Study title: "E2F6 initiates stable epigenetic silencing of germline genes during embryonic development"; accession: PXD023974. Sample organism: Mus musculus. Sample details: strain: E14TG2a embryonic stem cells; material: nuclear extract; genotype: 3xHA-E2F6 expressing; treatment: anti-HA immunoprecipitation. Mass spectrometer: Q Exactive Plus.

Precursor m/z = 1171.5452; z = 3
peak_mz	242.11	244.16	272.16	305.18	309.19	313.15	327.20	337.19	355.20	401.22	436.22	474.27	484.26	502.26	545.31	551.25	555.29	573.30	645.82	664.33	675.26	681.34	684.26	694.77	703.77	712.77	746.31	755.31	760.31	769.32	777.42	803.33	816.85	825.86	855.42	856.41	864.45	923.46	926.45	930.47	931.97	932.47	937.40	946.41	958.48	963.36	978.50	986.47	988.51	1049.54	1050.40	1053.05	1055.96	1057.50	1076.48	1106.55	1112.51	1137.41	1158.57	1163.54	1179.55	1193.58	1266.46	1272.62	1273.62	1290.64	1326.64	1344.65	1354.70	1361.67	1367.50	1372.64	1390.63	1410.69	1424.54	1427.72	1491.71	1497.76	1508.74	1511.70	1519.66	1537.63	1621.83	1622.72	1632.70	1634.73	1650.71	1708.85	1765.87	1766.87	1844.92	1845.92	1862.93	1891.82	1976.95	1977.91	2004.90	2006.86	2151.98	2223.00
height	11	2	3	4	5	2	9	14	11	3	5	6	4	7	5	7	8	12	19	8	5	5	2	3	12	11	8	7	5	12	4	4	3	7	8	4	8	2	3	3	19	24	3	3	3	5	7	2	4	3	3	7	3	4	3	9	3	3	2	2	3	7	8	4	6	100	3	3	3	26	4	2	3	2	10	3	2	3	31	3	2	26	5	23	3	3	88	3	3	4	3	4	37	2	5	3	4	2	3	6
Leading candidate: MEEREAGC[Carbamidomethyl]SSETGLLPGSIFAPSGANSLLDMASK, secure
Molecular formula: C146H238N40O54S3; Monoisotopic mass: 3511.6269 Da; Precursor error: -3.7 ppm; Source protein: Pre-mRNA-splicing factor CWC25 homolog (Cwc25, Q9DBF7); Residues: 100-133; Protein's organism: Mus musculus; Measured neutral mass: 3511.614 Da
Interpreted peaks: 242.11 [int PGS]; 272.16 [int TGL]; 305.18 [y3]; 313.15 [int APSG]; 355.20 [int LPGS]; 436.22 [y4]; 502.26 [int PGSIF]; 551.25 [y5]; 573.30 [int PGSIFA]; 645.82 [y13++]; 664.33 [y6]; 681.34 [y14++]; 684.26 [b12++]; 703.77 [b13-H2O++]; 712.77 [b13++]; 746.31 [b6]; 760.31 [b14-H2O++]; 769.32 [b14++]; 777.42 [y7]; 803.33 [b7]; 816.85 [b15-H2O++]; 825.86 [b15++]; 864.45 [y8]; 923.46 [y19-NH3++]; 931.97 [y19++]; 932.47 [y19++ isotope]; 937.40 [b18-H2O++]; 946.41 [b18++]; 963.36 [b8]; 978.50 [y9]; 988.51 [y20++]; 1049.54 [y10]; 1050.40 [b9]; 1076.48 [b20++]; 1106.55 [y11]; 1193.58 [y12]; 1266.46 [b11]; 1272.62 [y13-H2O]; 1273.62 [y13-NH3]; 1290.64 [y13]; 1344.65 [y14-NH3]; 1361.67 [y14]; 1410.69 [y29-H2O++]; 1424.54 [b13]; 1491.71 [y15-NH3]; 1508.74 [y15]; 1537.63 [b14]; 1621.83 [y16]; 1622.72 [a15]; 1632.70 [b15-H2O]; 1650.71 [b15]; 1708.85 [y17]; 1765.87 [y18]; 1766.87 [y18 isotope]; 1844.92 [y19-H2O]; 1845.92 [y19-NH3]; 1862.93 [y19]; 1891.82 [b18]; 2004.90 [b19]; 2151.98 [b20]; 2223.00 [b21]